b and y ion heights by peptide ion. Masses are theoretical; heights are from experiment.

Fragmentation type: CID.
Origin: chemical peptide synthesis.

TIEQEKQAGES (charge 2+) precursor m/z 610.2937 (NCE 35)
215.139	9	b2
235.092	2	y2
292.114	5	y3
344.182	6	b3
363.151	5	y4
464.740	2	b8^2+
472.240	5	b4
491.210	3	y5
493.251	3	b9^2+
503.228	14	y9^2+
557.772	100	b10^2+
601.283	61	b5
619.305	11	y6
729.378	5	b6
748.347	10	y7
857.436	11	b7
876.406	11	y8
928.473	25	b8
985.495	9	b9
1005.448	24	y9

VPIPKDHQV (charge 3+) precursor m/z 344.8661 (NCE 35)
197.128	1	b2
362.193	4	y6^2+
394.227	1	b7^2+
418.735	11	y7^2+
458.256	4	b8^2+
467.261	100	y8^2+
723.378	6	y6

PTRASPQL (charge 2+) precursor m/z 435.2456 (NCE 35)
132.102	3	y1
305.669	4	b6^2+
355.209	12	b3
357.213	15	y3
369.698	100	b7^2+
426.246	83	b4
513.278	22	b5
738.389	17	b7

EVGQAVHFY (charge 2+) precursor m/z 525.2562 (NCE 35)
182.081	19	y1
229.118	6	b2
286.140	1	b3
329.150	7	y2
382.690	3	y6^2+
411.201	11	y7^2+
414.198	3	b4
434.719	30	b8^2+
460.735	2	y8^2+
466.208	100	y3
485.235	4	b5
565.277	41	y4
584.304	9	b6
636.314	84	y5
721.363	2	b7
764.373	2	y6
821.394	26	y7
868.431	18	b8

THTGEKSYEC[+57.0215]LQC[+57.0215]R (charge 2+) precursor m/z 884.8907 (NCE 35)
335.150	10	y2
340.162	8	b3
397.183	1	b4
463.208	9	y3
514.718	2	y7^2+
526.226	23	b5
576.292	4	y4
622.282	5	y9^2+
653.790	3	b11^2+
654.321	9	b6
715.314	6	y11^2+
717.820	1	b12^2+
736.323	33	y5
741.353	6	b7
765.837	100	y12^2+
797.835	3	b13^2+
834.367	4	y13^2+
865.365	24	y6
904.416	2	b8
1028.429	37	y7
1033.458	13	b9
1115.461	90	y8
1193.489	2	b10
1243.556	17	y9
1306.573	8	b11
1372.598	4	y10
1429.620	43	y11
1434.632	11	b12
1530.667	35	y12
1594.662	5	b13

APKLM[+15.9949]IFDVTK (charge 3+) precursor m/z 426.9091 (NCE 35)
169.097	1	b2
248.160	1	y2
279.159	5	b5^2+
305.166	3	y5^2+
335.701	5	b6^2+
347.229	7	y3
361.708	1	y6^2+
409.236	7	b7^2+
410.276	2	b4
462.256	13	y4
466.749	6	b8^2+
555.815	28	y9^2+
557.312	11	b5
604.341	100	y10^2+
609.324	15	y5
670.396	5	b6
722.408	5	y6

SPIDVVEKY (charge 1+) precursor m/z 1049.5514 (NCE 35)
298.176	3	b3
310.176	4	y2
413.203	31	b4
439.219	6	y3
512.271	80	b5
538.287	19	y4
611.340	82	b6
637.356	25	y5
740.383	100	b7
752.383	24	y6
865.467	5	y7
868.477	71	b8
962.519	2	y8

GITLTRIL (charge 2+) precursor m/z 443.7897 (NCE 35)
132.102	12	y1
171.113	27	b2
245.186	26	y2
272.160	31	b3
308.213	1	y5^2+
321.700	18	b6^2+
358.737	87	y6^2+
378.242	63	b7^2+
385.245	29	b4
401.287	35	y3
415.279	18	y7^2+
486.292	20	b5
502.335	97	y4
615.419	44	y5
642.393	47	b6
716.466	100	y6
755.477	94	b7

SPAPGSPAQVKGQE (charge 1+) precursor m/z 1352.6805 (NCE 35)
461.235	3	y4
560.304	3	y5
688.362	2	y6
759.400	1	y7
793.384	4	b9
856.452	21	y8
892.452	15	b10
943.484	6	y9
1000.506	8	y10
1020.547	15	b11
1077.569	5	b12
1097.559	100	y11
1168.596	48	y12
1205.627	30	b13
1265.648	3	y13

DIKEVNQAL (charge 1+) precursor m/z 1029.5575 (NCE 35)
357.213	16	b3
445.241	4	y4
486.256	26	b4
544.309	3	y5
585.324	47	b5
673.352	7	y6
699.367	22	b6
801.446	52	y7
827.426	51	b7
898.463	100	b8
914.531	91	y8

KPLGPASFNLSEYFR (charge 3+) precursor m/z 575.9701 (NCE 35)
175.119	1	y1
226.155	1	b2
322.187	8	y2
339.239	3	b3
351.166	8	y5^2+
396.261	3	b4
399.729	5	b8^2+
407.708	7	y6^2+
456.751	7	b9^2+
464.730	6	y7^2+
485.251	31	y3
513.293	48	b10^2+
538.264	5	y8^2+
556.809	22	b11^2+
564.350	40	b6
614.293	40	y4
621.330	13	b12^2+
651.382	6	b7
694.336	5	y12^2+
701.325	100	y5
702.862	42	b13^2+
750.878	5	y13^2+
776.396	3	b14^2+
798.451	10	b8
799.404	5	y14^2+
814.409	15	y6
912.494	10	b9
928.452	8	y7
1025.578	5	b10

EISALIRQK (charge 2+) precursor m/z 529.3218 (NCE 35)
243.134	10	b2
275.171	4	y2
329.224	7	y5^2+
330.166	3	b3
364.742	26	y6^2+
401.203	11	b4
408.259	100	y7^2+
431.272	49	y3
456.269	1	b8^2+
464.801	36	y8^2+
514.287	11	b5
544.357	63	y4
627.371	3	b6
657.441	42	y5
728.478	22	y6
783.472	13	b7
815.510	89	y7
911.531	12	b8

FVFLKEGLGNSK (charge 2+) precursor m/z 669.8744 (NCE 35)
234.145	2	y2
247.144	14	b2
348.188	2	y3
394.213	27	b3
405.209	9	y4
416.730	6	y8^2+
473.272	4	y9^2+
507.297	7	b4
518.293	7	y5
546.806	100	y10^2+
575.315	25	y6
596.340	9	y11^2+
596.822	5	b11^2+
635.392	3	b5
704.357	41	y7
764.434	11	b6
821.456	3	b7
832.452	50	y8
934.540	7	b8
945.536	27	y9
991.561	4	b9
1092.605	44	y10
1105.604	3	b10
1192.636	3	b11